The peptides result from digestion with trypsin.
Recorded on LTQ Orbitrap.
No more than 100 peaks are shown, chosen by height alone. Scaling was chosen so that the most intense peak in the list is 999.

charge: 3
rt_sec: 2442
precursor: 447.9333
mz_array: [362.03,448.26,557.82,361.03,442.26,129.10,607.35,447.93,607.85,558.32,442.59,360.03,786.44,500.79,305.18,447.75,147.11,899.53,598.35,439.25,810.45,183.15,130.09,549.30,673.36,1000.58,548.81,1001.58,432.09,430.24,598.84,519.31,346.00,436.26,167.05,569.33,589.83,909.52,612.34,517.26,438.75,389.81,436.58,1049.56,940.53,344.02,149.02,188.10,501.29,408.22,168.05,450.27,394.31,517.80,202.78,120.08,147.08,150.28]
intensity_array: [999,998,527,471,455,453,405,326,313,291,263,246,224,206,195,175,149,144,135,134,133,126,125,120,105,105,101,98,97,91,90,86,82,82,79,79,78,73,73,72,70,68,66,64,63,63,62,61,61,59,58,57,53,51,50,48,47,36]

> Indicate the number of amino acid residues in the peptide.
Its length is 12 residues.

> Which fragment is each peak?
m/z 129.10: y(1)-H2O
m/z 130.09: y(1)-NH3
m/z 147.11: y(1)
m/z 305.18: y(3)
m/z 442.26: prec-NH3^3
m/z 442.59: prec-NH3^3 13C
m/z 447.93: prec^3
m/z 450.27: y(8)^2
m/z 500.79: y(9)^2
m/z 501.29: y(9)^2 13C
m/z 517.26: y(5)
m/z 519.31: b(9)^2
m/z 548.81: y(10)-H2O^2
m/z 549.30: y(10)-NH3^2
m/z 557.82: y(10)^2
m/z 558.32: y(10)^2 13C
m/z 589.83: b(11)-NH3^2
m/z 598.84: y(11)-NH3^2
m/z 607.35: y(11)^2
m/z 607.85: y(11)^2 13C
m/z 673.36: y(6)
m/z 786.44: y(7)
m/z 899.53: y(8)
m/z 1000.58: y(9)
m/z 1001.58: y(9) 13C

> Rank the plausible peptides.
KVNTLIRPDGTK - 0.99

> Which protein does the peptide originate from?
Large ribosomal subunit protein uL23z (RPL23AA, Q8LD46), residues 121 to 132 (not unique: other genes encoding it, 4).

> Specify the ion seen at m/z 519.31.
The ion b(9)^2 accounts for m/z 519.31: the first 9 residues (KVNTLIRPD), charge 2+.

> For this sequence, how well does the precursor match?
Since the calculated m/z is 447.9331, the error works out to +0.4 ppm.

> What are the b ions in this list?
b9.